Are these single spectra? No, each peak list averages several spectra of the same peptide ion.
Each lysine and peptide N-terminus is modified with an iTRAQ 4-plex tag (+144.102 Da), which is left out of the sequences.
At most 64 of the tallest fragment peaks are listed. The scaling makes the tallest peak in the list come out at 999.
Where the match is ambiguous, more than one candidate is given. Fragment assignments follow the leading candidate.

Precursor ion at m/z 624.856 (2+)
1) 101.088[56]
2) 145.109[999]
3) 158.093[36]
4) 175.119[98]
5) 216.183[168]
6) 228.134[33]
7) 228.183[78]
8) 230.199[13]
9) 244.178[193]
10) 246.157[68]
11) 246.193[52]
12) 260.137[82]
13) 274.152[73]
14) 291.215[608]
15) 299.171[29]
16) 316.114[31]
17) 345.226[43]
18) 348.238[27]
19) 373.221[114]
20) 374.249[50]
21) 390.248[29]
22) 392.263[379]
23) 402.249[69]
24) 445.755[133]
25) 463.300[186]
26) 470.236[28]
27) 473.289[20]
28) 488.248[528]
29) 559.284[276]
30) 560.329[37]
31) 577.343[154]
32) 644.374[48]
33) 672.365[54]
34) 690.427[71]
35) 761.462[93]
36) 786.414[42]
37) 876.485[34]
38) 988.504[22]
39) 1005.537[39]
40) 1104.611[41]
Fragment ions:
291.215  y1 +K
392.263  y2 +T
463.300  y3 +A
577.343  y4 +N
690.427  y5 +L
761.462  y6 +A
876.485  y7 +D
1005.537  y8 +E
244.178  b1 +V
373.221  b2 +E
488.248  b3 +D
559.284  b4 +A
672.365  b5 +L
786.414  b6 +N
374.249  y2-H2O
988.504  y8-NH3
470.236  b3-H2O
216.183  a1
345.226  a2
644.374  a5
228.134  int LN
299.171  int ALN
316.114  int EDA
145.109  whole tag
Suggested sequence: VEDALNATK
Estimated confidence: 99%
Molecular formula: C48[13C]6H93N13[15N]2O18
Backbone bonds with an ion: 8 of 8
Order taken from the database: none

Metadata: Species sampled: Arabidopsis thaliana. Note that fragmentation was by HCD.